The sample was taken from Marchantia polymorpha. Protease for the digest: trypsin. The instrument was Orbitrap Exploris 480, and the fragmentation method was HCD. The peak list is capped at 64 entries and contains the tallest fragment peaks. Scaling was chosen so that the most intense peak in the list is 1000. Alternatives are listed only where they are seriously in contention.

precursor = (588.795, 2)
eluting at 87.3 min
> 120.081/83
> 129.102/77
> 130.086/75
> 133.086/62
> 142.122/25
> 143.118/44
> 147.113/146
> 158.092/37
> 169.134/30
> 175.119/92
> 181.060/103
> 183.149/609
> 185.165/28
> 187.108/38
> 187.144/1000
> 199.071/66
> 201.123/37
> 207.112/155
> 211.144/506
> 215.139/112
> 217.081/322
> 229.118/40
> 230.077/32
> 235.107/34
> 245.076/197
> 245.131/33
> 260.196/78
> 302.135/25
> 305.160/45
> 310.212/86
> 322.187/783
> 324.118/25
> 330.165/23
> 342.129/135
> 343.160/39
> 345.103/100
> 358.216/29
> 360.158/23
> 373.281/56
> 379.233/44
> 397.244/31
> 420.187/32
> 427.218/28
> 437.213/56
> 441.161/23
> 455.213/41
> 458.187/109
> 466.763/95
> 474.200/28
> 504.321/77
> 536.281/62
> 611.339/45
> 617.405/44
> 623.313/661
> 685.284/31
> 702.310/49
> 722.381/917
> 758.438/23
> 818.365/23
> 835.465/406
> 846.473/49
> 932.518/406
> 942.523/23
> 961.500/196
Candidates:
1. DEPLVSVDFR - near certain, 99%
Formula: C52H81N13O18
Backbone bonds with an ion: 8 of 9
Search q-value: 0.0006
From protein: Glyceraldehyde-3-phosphate dehydrogenase (AXG93_4577s1050, A0A176W4W7)
Protein's organism: Marchantia polymorpha
Residues the ladder does not order: D1-E2
Annotated peaks: 722.381 y6, 322.187 y2, 623.313 y5, 183.149 int PL-CO, 211.144 int PL, 835.465 y7, 932.518 y8, 217.081 a2, 245.076 b2, 342.129 b3, 466.763 y8²⁺, 175.119 y1, 310.212 int PLV, 120.081 Imm-F, 536.281 y4, 437.213 y3, 611.339 int PLVSVD, 305.160 y2-NH3, 455.213 b4, 187.108 int VS, 158.092 y1-NH3, 420.187 y3-NH3, 397.244 int PLVS, 427.218 a4, 302.135 int SVD, 324.118 b3-H2O